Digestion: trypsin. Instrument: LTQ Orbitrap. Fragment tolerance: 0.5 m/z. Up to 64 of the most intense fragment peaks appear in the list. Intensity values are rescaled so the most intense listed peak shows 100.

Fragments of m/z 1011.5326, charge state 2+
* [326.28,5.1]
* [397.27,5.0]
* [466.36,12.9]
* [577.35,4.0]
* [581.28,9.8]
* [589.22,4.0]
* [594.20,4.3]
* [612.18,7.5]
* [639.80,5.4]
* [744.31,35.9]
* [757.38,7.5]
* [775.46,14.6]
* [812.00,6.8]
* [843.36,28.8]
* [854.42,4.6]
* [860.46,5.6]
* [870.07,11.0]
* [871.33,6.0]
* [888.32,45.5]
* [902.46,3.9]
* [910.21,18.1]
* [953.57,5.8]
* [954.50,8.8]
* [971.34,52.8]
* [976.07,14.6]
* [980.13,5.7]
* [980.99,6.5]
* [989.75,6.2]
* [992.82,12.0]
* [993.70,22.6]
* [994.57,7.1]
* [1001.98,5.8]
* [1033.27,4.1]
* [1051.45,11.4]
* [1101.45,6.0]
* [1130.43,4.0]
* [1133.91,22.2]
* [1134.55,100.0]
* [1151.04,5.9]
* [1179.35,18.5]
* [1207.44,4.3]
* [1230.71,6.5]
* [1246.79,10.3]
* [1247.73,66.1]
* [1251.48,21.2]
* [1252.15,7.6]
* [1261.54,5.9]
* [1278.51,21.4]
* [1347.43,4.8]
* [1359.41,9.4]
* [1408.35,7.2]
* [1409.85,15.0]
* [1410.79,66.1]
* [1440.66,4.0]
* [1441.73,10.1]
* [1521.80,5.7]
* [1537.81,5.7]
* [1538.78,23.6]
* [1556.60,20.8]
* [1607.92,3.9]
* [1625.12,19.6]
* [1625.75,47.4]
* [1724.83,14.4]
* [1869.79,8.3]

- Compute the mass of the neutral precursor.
  2021.051 Da, obtained as 2 × (m/z − 1.00728).

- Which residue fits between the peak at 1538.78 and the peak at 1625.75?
  Spacing 86.97 -> serine (S), residue mass 87.03.

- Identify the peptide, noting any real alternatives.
  1. APEVSQYIYQVYDSILK(+6) (confidence 0.99)

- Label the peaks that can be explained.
  y_4 466.36; y_5 +D 581.28; y_6 +Y 744.31; y_7 +V 843.36; y_8 +Q 971.34; y_9 +Y 1134.55; y_10 +I 1247.73; y_11 +Y 1410.79; y_12 +Q 1538.78; y_13 +S 1625.75; y_14 +V 1724.83; y_16^2 +PE 976.07; b_4 397.27; b_6 +SQ 612.18; b_7 +Y 775.46; b_8 +I 888.32; b_9 +Y 1051.45; b_10 +Q 1179.35; b_11 +V 1278.51; b_12 +Y 1441.73; b_13 +D 1556.60; b_16 +SIL 1869.79; y_8-18 953.57; y_8-17 954.50; y_10-17 1230.71; y_12-17 1521.80; b_6-18 594.20; b_7-18 757.38; b_8-17 871.33; b_9-18 1033.27; b_11-17 1261.54; a_8 860.46

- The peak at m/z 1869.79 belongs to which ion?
  m/z: 1869.79 | Ion: b_16 | Description: the first 16 residues (APEVSQYIYQVYDSIL), charge 1+